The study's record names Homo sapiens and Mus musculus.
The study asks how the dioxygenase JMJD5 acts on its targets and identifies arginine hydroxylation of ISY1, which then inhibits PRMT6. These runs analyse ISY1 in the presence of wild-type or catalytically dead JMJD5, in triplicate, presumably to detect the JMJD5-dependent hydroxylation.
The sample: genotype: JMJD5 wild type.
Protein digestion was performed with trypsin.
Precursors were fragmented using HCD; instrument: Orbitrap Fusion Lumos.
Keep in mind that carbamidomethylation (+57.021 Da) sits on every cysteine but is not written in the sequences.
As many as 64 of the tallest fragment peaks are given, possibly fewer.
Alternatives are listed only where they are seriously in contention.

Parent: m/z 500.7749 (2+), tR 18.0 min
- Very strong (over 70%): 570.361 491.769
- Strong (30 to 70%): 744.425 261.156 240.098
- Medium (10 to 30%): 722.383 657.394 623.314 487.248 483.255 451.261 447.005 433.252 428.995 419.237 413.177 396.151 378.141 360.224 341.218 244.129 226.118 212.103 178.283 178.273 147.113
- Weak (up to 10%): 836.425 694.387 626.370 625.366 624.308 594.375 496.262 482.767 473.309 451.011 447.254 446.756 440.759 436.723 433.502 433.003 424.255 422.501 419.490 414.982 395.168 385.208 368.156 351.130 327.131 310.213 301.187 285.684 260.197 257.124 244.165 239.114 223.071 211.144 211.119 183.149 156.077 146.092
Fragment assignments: 147.113 is y1 | 183.149 is PL-CO internal | 211.144 is PL internal | 239.114 is b2-H2O | 240.098 is b2-NH3 | 244.129 is y2-NH3 | 257.124 is b2 | 261.156 is y2 | 285.684 is y5^2+ | 310.213 is PLV internal | 327.131 is b3-NH3 | 360.224 is y3 | 385.208 is SSPL internal | 413.177 is b4-H2O | 424.255 is PLVN internal | 473.309 is y4 | 491.769 is precursor-H2O^2+ | 570.361 is y5 | 623.314 is b6-H2O | 657.394 is y6 | 722.383 is b7-H2O | 744.425 is y7 | 836.425 is b8-H2O
Leading candidate: QQSSPLVNK
Est. probability: 99%
Could also be: none close
Chemical formula: C42H73N13O15; Monoisotopic mass: 999.5349 Da; From protein: G patch domain-containing protein 1 (GPATCH1, Q9BRR8); Location: 712-720; Organism: Homo sapiens